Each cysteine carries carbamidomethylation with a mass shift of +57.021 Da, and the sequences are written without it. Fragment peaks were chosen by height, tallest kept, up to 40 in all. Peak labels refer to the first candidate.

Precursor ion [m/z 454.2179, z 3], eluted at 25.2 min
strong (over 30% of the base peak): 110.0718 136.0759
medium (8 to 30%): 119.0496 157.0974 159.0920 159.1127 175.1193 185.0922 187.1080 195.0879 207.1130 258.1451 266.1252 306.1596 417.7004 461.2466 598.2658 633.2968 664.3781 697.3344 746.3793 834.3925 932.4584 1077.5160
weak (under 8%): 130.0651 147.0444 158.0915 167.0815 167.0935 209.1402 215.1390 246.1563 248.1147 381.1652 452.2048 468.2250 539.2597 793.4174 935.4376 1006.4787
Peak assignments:
110.07  H immonium
136.08  Y immonium
158.09  y1-NH3
159.09  W immonium
167.09  int(GH-CO)
175.12  y1
195.09  int(GH)
207.11  a2
246.16  y2
266.13  int(AGH)
381.17  int(GHW)
452.20  int(AGHW)
461.25  y4
633.30  y6
746.38  y7
932.46  y8
Candidate: YAGHWLGDNTAR
Assignment confidence: 0.99
Chemical formula: C60H85N19O18
Explained intensity: 59%
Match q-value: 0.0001
Neutral mass: 1359.632 Da

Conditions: The digest was prepared with trypsin. For these spectra the fragmentation method was HCD.